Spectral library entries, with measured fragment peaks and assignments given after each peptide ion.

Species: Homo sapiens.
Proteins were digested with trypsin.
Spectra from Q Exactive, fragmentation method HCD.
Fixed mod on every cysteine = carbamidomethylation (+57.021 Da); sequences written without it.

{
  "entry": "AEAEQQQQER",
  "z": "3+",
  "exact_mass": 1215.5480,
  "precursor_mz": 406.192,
  "moz": [128.083, 129.067, 129.103, 130.087, 146.093, 147.114, 155.083, 158.094, 173.093, 173.130, 175.120, 178.054, 179.050, 183.078, 187.145, 195.077, 201.088, 201.125, 205.083, 212.105, 218.115, 239.115, 240.099, 241.082, 257.126, 258.109, 268.033, 269.125, 272.126, 286.153, 287.138, 304.164, 311.138, 312.117, 315.134, 316.163, 329.147, 335.671, 340.116, 351.132, 358.174, 368.160, 374.651, 383.158, 388.195, 391.194, 396.701, 397.183, 401.168, 414.210, 415.196, 432.223, 526.230, 529.229, 542.271, 543.257, 560.283, 637.262, 654.290, 671.312, 688.340, 782.345, 799.375, 816.409],
  "relInt": [6, 24, 18, 6, 6, 12, 30, 13, 87, 35, 71, 9, 6, 8, 8, 10, 100, 10, 7, 9, 6, 10, 44, 8, 11, 12, 13, 6, 32, 10, 7, 44, 8, 7, 6, 13, 14, 8, 7, 18, 20, 11, 7, 15, 7, 21, 8, 12, 17, 8, 25, 73, 16, 7, 12, 31, 45, 9, 16, 22, 17, 8, 10, 9],
  "label": ["", "", "", "", "", "", "", "y1-17", "a2", "", "y1", "", "", "b2-18", "", "", "b2", "", "", "", "", "", "int. EQ-18", "", "int. QQ", "int. EQ", "", "", "b3", "y2-18", "y2-17", "y2", "int. AEQ-18", "", "", "", "int. AEQ", "y5-18^2", "", "", "", "", "", "b4-18", "", "", "", "", "b4", "y3-18", "y3-17", "y3", "", "b5", "y4-18", "y4-17", "y4", "", "", "y5-17", "y5", "", "y6-17", "y6"]
}
P(correct): 99%